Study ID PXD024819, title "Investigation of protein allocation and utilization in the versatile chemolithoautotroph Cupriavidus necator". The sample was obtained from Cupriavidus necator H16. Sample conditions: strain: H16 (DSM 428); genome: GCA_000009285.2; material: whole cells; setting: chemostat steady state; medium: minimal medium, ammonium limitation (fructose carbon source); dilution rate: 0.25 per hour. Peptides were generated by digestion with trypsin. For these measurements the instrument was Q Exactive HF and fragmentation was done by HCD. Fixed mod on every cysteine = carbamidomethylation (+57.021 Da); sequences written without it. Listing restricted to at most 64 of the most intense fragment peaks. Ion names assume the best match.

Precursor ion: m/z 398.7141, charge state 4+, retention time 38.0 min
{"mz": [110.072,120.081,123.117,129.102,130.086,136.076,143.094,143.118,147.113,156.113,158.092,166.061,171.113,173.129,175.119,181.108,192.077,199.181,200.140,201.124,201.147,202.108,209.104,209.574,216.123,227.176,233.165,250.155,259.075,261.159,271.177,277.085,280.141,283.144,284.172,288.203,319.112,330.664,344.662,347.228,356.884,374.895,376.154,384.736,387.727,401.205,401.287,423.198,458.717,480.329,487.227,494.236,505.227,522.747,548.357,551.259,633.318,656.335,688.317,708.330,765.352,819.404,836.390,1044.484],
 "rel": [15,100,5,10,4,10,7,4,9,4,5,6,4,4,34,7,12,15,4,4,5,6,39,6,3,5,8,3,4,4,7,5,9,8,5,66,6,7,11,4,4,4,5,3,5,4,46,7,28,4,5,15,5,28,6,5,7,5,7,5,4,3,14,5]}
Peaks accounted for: 120.081 immonium F; 288.203 y2; 401.287 y3; 209.104 b2; 175.119 y1; 522.747 b11++; 458.717 b9++; 494.236 b5; 199.181 int(LL-CO); 110.072 immonium H; 344.662 b7++; 280.141 b3; 233.165 int(FL-CO); 181.108 a2; 271.177 y2-NH3; 688.317 b7; 423.198 int(HAVN(deam)); 548.357 y4; 1044.484 b11; 551.259 b6; 201.147 y3++; 227.176 int(LL); 158.092 y1-NH3; 143.118 int(AV-CO); 261.159 int(FL); 401.205 b8++; 171.113 int(AV)
Rank 1: AHAVN(deam)GHLDAGFLLR
ID confidence: 95%
PTMs: deamidation on N5
Error: +0.4 ppm
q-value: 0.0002
Organism: Cupriavidus necator
Neutral mass: 1590.827 Da